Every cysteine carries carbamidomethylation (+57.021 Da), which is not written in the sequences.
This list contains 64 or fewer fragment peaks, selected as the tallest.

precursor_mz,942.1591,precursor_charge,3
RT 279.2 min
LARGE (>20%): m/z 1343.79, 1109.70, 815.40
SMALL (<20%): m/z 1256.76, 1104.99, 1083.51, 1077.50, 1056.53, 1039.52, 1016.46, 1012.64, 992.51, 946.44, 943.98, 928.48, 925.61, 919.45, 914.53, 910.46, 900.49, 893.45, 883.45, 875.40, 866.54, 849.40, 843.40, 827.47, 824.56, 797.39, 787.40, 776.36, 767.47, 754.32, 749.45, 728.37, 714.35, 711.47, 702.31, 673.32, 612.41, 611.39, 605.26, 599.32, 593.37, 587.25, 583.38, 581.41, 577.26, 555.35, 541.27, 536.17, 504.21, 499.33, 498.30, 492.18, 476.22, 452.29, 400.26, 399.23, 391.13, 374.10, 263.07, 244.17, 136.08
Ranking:
1. LSQM[Oxidation]EPLLQM[Oxidation]DYSFPSTIVLVGVPK, 0.99
Elemental formula: C128H206N28O39S2
Calculated monoisotopic mass: 2823.4438 Da
Intensity explained: 72%
Cleavages seen: 17 of 24
Protein: Eukaryotic translation initiation factor 3 subunit B (BN1205_053270, B9PYW7)
Neutral mass: 2823.455 Da
Peak annotations: [(244.17, "y2"), (400.26, "y4"), (499.33, "y5"), (612.41, "y6"), (711.47, "y7"), (824.56, "y8"), (925.61, "y9"), (1012.64, "y10"), (1109.70, "y11"), (555.35, "y11++"), (1256.76, "y12"), (1343.79, "y13"), (476.22, "b4"), (605.26, "b5"), (702.31, "b6"), (815.40, "b7"), (928.48, "b8"), (1056.53, "b9"), (587.25, "b5-H2O"), (797.39, "b7-H2O"), (910.46, "b8-H2O"), (1039.52, "b9-NH3"), (577.26, "a5"), (787.40, "a7"), (263.07, "M[Oxidation]D internal"), (391.13, "QM[Oxidation]D internal"), (399.23, "PSTI internal"), (452.29, "PLLQ internal"), (492.18, "SQM[Oxidation]E internal"), (504.21, "LQM[Oxidation]D internal"), (714.35, "PLLQM[Oxidation]D internal"), (136.08, "Imm-Y")]

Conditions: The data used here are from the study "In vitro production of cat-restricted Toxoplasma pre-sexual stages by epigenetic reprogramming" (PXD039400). The study's record names Homo sapiens and Toxoplasma gondii RH. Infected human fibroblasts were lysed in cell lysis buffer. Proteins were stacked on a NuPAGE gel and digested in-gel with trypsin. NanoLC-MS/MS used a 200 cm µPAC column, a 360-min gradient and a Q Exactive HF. The digest was prepared with trypsin. Spectra from Q Exactive HF.